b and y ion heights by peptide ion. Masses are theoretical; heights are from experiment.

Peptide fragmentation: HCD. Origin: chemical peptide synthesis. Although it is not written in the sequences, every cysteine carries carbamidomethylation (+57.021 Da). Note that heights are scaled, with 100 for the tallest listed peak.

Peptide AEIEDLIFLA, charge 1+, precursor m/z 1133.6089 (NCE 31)
201.087 / 39 b2
203.139 / 4 y2
314.171 / 47 b3
443.214 / 15 b4
558.241 / 100 b5
671.325 / 85 b6
784.409 / 15 b7
931.477 / 6 b8

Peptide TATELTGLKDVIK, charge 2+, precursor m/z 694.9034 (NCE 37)
147.113 / 63 y1
173.092 / 100 b2
260.197 / 26 y2
274.140 / 28 b3
359.265 / 16 y3
386.750 / 2 y7(2+)
403.182 / 20 b4
437.274 / 9 y8(2+)
474.292 / 29 y4
493.816 / 8 y9(2+)
515.774 / 2 b10(2+)
516.266 / 10 b5
558.337 / 4 y10(2+)
602.387 / 27 y5
608.861 / 10 y11(2+)
644.380 / 4 y12(2+)
674.336 / 3 b7
715.471 / 10 y6
772.493 / 55 y7
787.420 / 3 b8
873.540 / 77 y8
986.624 / 41 y9
1030.542 / 20 b10
1115.667 / 17 y10
1129.610 / 11 b11
1216.715 / 17 y11

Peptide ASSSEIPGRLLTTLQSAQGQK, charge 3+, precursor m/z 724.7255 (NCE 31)
147.113 / 6 y1
159.076 / 9 b2
275.171 / 1 y2
332.193 / 8 y3
333.140 / 1 b4
373.693 / 1 y7(2+)
430.235 / 1 y8(2+)
443.225 / 3 b9(2+)
460.251 / 5 y4
462.183 / 9 b5
499.767 / 2 b10(2+)
531.283 / 5 y10(2+)
531.289 / 5 y5
575.267 / 5 b6
618.321 / 15 y6
722.418 / 1 y13(2+)
729.341 / 6 b8
746.379 / 12 y7
750.928 / 3 y14(2+)
799.455 / 100 y15(2+)
855.997 / 22 y16(2+)
859.463 / 6 y8
920.518 / 9 y17(2+)
949.503 / 1 b19(2+)
960.511 / 4 y9
964.034 / 12 y18(2+)
998.527 / 3 b10
1007.550 / 11 y19(2+)
1051.066 / 2 y20(2+)
1061.559 / 5 y10
1111.611 / 2 b11
1426.790 / 1 b14

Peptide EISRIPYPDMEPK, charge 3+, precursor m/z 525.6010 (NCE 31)
147.113 / 5 y1
243.134 / 2 b2
244.166 / 49 y2
300.179 / 4 b5(2+)
348.706 / 7 b6(2+)
358.668 / 37 y6(2+)
373.208 / 1 y3
486.267 / 4 b4
504.249 / 19 y4
599.351 / 16 b5
619.276 / 17 y5
623.318 / 1 y10(2+)
666.834 / 25 y11(2+)
716.328 / 100 y6
723.376 / 2 y12(2+)
859.467 / 9 b7
879.392 / 6 y7
976.444 / 3 y8

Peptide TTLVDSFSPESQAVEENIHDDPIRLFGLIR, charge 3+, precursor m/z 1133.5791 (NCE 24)
175.119 / 3 y1
203.103 / 2 b2
316.187 / 11 b3
415.255 / 11 b4
530.282 / 3 b5
542.853 / 9 y9(2+)
600.367 / 2 y10(2+)
617.314 / 3 b6
764.383 / 5 b7
851.415 / 7 b8
969.016 / 11 y16(2+)
1018.550 / 3 y17(2+)
1054.068 / 8 y18(2+)
1084.699 / 2 y9
1118.098 / 2 y19(2+)
1161.614 / 7 y20(2+)
1199.726 / 3 y10
1226.135 / 3 y21(2+)
1274.661 / 100 y22(2+)
1318.177 / 72 y23(2+)
1391.712 / 20 y24(2+)
1435.228 / 27 y25(2+)
1492.741 / 54 y26(2+)
1542.275 / 14 y27(2+)

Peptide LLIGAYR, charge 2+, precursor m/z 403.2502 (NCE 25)
175.119 / 2 y1
227.175 / 31 b2
290.166 / 6 y5(2+)
338.182 / 1 y2
340.259 / 1 b3
346.708 / 1 y6(2+)
397.281 / 1 b4
409.219 / 3 y3
466.241 / 49 y4
579.325 / 100 y5
692.409 / 13 y6

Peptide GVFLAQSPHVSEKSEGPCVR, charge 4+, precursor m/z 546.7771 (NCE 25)
157.097 / 13 b2
175.119 / 2 y1
304.166 / 20 b3
417.250 / 4 b4
462.226 / 2 y12(3+)
488.287 / 1 b5
494.577 / 2 y13(3+)
523.588 / 8 y14(3+)
531.271 / 3 y4
566.274 / 10 y15(3+)
574.772 / 4 y10(2+)
588.292 / 6 y5
589.953 / 100 y16(3+)
624.306 / 4 y11(2+)
627.648 / 50 y17(3+)
676.670 / 44 y18(3+)
690.867 / 2 b13(2+)
692.836 / 4 y12(2+)
717.335 / 2 y6
741.362 / 14 y13(2+)
784.878 / 18 y14(2+)
804.367 / 3 y7
848.907 / 7 y15(2+)
884.426 / 23 y16(2+)